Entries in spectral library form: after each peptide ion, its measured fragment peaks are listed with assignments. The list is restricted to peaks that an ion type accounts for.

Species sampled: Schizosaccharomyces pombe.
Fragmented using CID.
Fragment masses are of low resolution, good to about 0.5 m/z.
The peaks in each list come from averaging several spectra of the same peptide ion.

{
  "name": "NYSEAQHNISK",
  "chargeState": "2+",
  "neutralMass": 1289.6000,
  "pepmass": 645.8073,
  "masses": [637.2, 1013.5, 507.5, 598.4, 926.5, 797.3, 1057.5, 1014.6, 588.8, 347.3, 726.5, 250.1, 461.4, 1058.5, 798.3, 1126.6, 1144.5, 709.4],
  "heights": [100, 57, 32, 25, 22, 21, 17, 17, 15, 14, 14, 14, 12, 10, 7, 5, 4, 4],
  "ann": ["p-H2O++", "y9", "y9++", "y5", "y8", "y7", "b9", "y9 isotope", "y10++", "y3", "y6", "a2", "y4", "b9 isotope", "y7 isotope", "b10-H2O", "b10", "y6-NH3"]
}
Posterior probability: 99%

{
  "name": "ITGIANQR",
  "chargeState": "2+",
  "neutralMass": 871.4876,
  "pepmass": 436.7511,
  "masses": [658.4, 427.9, 488.2, 215.1, 659.5, 417.2, 380.3, 385.2, 187.2, 759.4, 489.3, 601.4, 272.1, 456.3, 303.2, 175.1, 760.6],
  "heights": [100, 85, 57, 21, 16, 15, 13, 12, 10, 9, 6, 5, 4, 4, 3, 3, 3],
  "ann": ["y6", "p-H2O++", "y4", "b2", "y6 isotope", "y3", "y7++", "b4", "a2", "y7", "y4 isotope", "y5", "b3", "b5", "y2", "y1", "y7 isotope"]
}
Posterior probability: 99%

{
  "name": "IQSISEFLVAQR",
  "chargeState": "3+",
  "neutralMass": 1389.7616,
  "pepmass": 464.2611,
  "masses": [374.2, 805.3, 509.3, 473.3, 544.9, 918.4, 303.1, 237.3, 442.1, 403.1, 586.5, 293.8, 658.2, 375.3, 919.3, 367.2, 474.4, 414.2, 609.0, 175.2, 900.4, 357.2, 639.5],
  "heights": [100, 80, 75, 68, 37, 28, 26, 21, 19, 17, 14, 14, 13, 11, 10, 9, 8, 8, 7, 7, 7, 6, 5],
  "ann": ["y3", "b7", "b9++", "y4", "b10++", "b8", "y2", "y4++", "b4", "b7++", "y5", "y5++", "b6", "y3 isotope", "b8 isotope", "y6++", "y4 isotope", "a4", "b11++", "y1", "b8-H2O", "y3-NH3", "y11++"]
}
Posterior probability: 99%